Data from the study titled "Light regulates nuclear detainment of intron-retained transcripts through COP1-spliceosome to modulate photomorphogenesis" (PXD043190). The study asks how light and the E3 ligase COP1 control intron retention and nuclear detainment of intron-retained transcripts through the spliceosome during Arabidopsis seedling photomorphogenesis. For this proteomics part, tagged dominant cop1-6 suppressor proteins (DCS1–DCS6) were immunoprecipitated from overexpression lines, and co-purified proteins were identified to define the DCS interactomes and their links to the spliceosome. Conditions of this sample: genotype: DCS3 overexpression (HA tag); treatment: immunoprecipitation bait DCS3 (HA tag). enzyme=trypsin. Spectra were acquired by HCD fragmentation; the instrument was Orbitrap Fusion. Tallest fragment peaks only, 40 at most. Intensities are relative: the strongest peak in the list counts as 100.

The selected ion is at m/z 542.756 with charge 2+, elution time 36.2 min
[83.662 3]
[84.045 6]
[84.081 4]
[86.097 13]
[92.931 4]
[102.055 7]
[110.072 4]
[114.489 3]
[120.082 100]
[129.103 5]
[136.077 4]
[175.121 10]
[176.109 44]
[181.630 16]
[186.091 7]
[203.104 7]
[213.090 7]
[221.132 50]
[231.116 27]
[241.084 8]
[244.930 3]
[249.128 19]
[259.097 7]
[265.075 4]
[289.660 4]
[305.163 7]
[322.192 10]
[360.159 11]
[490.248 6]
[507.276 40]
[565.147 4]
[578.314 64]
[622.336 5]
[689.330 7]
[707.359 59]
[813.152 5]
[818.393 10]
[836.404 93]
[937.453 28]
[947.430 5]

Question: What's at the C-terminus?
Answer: Arginine, symbol R.

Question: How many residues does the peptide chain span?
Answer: Peptide length = 9 residues.

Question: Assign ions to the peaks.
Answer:
84.045 E-H2O immonium
102.055 E immonium
120.082 F immonium
175.121 y1
186.091 GQ internal
221.132 a2
231.116 b2-H2O
241.084 EE-H2O internal
249.128 b2
259.097 EE internal
289.660 y5++
305.163 y2-NH3
322.192 y2
360.159 b3-H2O
490.248 y4-NH3
507.276 y4
578.314 y5
707.359 y6
818.393 y7-H2O
836.404 y7
937.453 y8

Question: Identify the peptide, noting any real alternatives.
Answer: FTEEAGQFR
Probability: 99%